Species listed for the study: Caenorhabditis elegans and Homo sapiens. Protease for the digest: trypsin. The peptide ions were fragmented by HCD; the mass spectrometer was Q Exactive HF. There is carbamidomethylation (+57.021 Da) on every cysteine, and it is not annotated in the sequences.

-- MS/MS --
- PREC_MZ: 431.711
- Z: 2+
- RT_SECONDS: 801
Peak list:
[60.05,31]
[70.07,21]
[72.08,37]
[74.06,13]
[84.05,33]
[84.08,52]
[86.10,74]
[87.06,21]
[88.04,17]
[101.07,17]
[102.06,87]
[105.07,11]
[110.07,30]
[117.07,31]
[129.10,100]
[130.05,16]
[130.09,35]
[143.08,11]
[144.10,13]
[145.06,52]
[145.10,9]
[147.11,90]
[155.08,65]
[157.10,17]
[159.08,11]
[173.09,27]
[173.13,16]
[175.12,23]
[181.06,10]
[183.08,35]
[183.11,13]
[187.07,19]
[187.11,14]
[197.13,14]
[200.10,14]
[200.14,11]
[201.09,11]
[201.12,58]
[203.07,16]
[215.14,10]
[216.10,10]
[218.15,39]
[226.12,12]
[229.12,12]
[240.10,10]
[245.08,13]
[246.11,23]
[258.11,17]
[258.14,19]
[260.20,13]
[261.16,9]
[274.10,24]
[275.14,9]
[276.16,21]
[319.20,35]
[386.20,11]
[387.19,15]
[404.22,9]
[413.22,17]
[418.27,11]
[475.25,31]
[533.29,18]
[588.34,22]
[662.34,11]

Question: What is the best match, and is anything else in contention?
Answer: EAEDVTAK (confident)

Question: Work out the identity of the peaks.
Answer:
129.10	y(1)-18
147.11	y(1)
102.06	a(1)
201.12	y(2)-17
84.08	K-17 immonium
218.15	y(2)
72.08	V immonium
183.08	b(2)-18
130.09	y(1)-17
319.20	y(3)
84.05	E-18 immonium
173.09	a(2)
258.14	y(5)-18^2
533.29	y(5)
88.04	D immonium
387.19	int(DVTA)
74.06	T immonium
418.27	y(4)
662.34	y(6)
200.14	y(2)-18
201.09	b(2)

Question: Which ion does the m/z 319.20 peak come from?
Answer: The signal at m/z 319.20 is annotated y(3): the last 3 residues (TAK), charge 1+.